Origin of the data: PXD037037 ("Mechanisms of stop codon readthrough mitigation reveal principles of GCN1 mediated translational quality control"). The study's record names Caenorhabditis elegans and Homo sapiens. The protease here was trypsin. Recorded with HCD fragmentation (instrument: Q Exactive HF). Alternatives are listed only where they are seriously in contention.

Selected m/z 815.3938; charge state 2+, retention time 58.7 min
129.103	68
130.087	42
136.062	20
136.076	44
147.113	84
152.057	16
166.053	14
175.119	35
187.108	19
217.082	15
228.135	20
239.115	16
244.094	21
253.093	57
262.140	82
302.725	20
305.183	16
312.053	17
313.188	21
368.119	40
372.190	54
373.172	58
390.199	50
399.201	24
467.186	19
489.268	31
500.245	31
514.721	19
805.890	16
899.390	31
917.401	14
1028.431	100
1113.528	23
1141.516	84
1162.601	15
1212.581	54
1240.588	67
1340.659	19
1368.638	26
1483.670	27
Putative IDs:
- GYYRTEEEIVQDK, probability 99%
PTMs: none | Theoretical neutral mass: 1628.7682 Da | Mass error: +3.0 ppm | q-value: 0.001 | Protein's organism: Caenorhabditis elegans | Neutral mass: 1628.773 Da | Order taken from the database: G1-E7
Ions assigned:
* 1028.431 = b8
* 1141.516 = b9
* 147.113 = y1
* 262.140 = y2
* 129.103 = y1-H2O
* 1240.588 = b10
* 373.172 = y3-NH3
* 372.190 = y3-H2O
* 390.199 = y3
* 136.076 = Imm-Y
* 130.087 = y1-NH3
* 489.268 = y4
* 899.390 = b7
* 1483.670 = b12
* 1368.638 = b11
* 1113.528 = a9
* 244.094 = internal QD
* 228.135 = internal VQ
* 514.721 = b8^2